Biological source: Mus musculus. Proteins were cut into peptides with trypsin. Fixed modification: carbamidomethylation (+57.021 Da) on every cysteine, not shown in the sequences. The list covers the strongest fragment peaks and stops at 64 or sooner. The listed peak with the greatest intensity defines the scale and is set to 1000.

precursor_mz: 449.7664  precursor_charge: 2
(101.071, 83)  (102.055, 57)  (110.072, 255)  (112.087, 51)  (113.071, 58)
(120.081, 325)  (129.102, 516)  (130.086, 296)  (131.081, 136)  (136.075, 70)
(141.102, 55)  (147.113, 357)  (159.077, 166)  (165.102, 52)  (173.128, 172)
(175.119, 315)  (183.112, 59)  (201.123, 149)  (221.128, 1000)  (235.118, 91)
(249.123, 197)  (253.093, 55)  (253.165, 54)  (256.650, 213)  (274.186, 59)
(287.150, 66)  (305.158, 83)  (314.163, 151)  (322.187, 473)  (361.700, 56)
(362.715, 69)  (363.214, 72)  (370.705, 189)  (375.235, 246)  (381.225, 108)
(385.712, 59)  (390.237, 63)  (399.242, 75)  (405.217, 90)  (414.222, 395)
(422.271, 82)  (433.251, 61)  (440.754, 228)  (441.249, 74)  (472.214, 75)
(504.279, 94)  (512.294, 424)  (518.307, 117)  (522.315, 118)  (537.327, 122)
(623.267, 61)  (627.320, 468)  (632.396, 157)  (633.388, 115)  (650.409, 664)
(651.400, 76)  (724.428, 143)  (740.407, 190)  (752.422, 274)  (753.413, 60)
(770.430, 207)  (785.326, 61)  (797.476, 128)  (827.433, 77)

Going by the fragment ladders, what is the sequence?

The precursor ion (m/z 449.7664, charge 2+) has a neutral mass of 897.518 Da.

y ladder (C-terminus first), start = water + proton (19.018):
y1 147.113: +128.095 = K
y3 381.225: +234.112 = a mass that would fit A + Y, or F + S, or H + P
y4 537.327: +156.102 = R
y5 650.409: +113.082 = L/I
y6 797.476: +147.067 = F
Gap from the last y ion to MH+: 101.05 = T

b ions: N-terminus first, starting mass one proton (1.007):
b2 249.123: +248.116 = a mass that would fit F + T
b4 518.307: +269.184 = a mass that would fit L/I + R
b6 752.422: +234.115 = a mass that would fit A + Y, or F + S, or H + P
Delta mass, final b ion to full peptide (MH+ minus water): 128.09 = K

Result: TFLR(234.115 Da)K, incomplete where a mass is shown. Any L could be I.

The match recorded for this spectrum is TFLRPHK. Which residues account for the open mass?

Gap 234.115 -> PH (234.112)
Whole peptide: calculated 897.518 Da, measured 897.518.

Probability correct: 99%
Peak assignments: 221.128 a2, 650.409 y5, 129.102 y1-H2O, 147.113 y1, 120.081 imm(F), 130.086 y1-NH3, 752.422 b6, 110.072 imm(H), 249.123 b2, 724.428 a6, 797.476 y6, 537.327 y4, 518.307 b4, 633.388 y5-NH3, 381.225 y3, 399.242 y6++, 441.249 prec-NH3++, 363.214 y3-H2O, 112.087 imm(R-NH3)
Probably co-isolated: ASLDHTVR (2+), giving 159.077 b2, 175.119 y1, 274.186 y2, 375.235 y3, 512.294 y4, 627.320 y5, 740.407 y6, 827.433 y7